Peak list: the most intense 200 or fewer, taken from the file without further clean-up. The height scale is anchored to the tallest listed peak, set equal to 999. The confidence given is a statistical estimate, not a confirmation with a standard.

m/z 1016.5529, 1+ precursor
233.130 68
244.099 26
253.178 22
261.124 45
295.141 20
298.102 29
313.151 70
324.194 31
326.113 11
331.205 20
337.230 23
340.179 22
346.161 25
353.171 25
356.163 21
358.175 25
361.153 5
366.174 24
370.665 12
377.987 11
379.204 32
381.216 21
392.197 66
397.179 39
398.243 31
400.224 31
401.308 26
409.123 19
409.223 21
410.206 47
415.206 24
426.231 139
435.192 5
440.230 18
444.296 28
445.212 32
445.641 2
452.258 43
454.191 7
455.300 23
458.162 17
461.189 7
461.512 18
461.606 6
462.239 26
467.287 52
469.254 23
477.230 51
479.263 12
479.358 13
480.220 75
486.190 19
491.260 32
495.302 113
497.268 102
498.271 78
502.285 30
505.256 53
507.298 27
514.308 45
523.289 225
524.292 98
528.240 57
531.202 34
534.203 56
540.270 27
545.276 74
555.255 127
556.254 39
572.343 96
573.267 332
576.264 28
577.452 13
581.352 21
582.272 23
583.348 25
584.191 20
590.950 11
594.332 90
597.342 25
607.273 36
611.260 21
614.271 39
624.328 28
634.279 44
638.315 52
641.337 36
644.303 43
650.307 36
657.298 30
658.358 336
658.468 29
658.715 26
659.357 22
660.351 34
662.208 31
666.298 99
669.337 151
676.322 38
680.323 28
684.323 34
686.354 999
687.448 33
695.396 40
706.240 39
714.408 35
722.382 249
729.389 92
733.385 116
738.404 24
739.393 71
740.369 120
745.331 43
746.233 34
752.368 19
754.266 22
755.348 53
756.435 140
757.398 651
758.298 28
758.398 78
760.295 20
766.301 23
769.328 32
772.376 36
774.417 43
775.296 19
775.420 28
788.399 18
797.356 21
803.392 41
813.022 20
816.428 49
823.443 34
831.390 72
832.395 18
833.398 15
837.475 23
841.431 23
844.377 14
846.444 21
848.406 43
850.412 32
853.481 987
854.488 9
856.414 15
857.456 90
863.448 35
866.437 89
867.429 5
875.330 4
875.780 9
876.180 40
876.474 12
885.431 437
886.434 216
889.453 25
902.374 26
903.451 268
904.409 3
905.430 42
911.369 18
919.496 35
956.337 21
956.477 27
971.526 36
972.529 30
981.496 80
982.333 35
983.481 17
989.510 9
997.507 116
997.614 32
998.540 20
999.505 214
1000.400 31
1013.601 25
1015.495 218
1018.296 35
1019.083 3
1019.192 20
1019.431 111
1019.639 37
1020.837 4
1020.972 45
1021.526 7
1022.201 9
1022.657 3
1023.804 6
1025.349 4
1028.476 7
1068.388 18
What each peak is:
- 233.130: a2
- 261.124: b2
- 295.141: internal PSQ-H2O
- 313.151: internal PSQ
- 331.205: y3
- 358.175: b3
- 400.224: internal SQIA
- 410.206: internal PPSQ
- 426.231: internal PSQI
- 444.296: y4
- 445.212: b4
- 497.268: internal PSQIA
- 523.289: internal PPSQI
- 524.292: internal PPSQI isotope
- 545.276: a5
- 555.255: b5-H2O
- 556.254: b5-H2O isotope
- 572.343: y5
- 573.267: b5
- 594.332: internal PPSQIA
- 658.358: a6
- 659.357: a6 isotope
- 669.337: b6-NH3
- 686.354: b6
- 729.389: a7
- 738.404: y7-H2O
- 739.393: b7-H2O
- 740.369: b7-NH3
- 756.435: y7
- 757.398: b7
- 758.398: b7 isotope
- 853.481: y8
- 854.488: y8 isotope
- 857.456: a8
- 867.429: b8-H2O
- 885.431: b8
- 886.434: b8 isotope
- 998.540: precursor-H2O
- 999.505: precursor-NH3
Putative peptide: YPPSQIAQL
How sure: near certain
Mods: none | Elemental formula: C47H73N11O14 | Calculated monoisotopic mass: 1015.5338 Da | Mass error: +11.6 ppm | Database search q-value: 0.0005

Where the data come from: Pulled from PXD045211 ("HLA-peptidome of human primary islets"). In terms of species, the sample is from Homo sapiens. Conditions of this sample: material: pancreatic islets; clinical group: non-diabetic donor; treatment: none (untreated); extract: HLA class I-bound peptides (W6/32 immunoprecipitation). Data were acquired on peptides that had not been treated with a protease. The instrument was timsTOF SCP.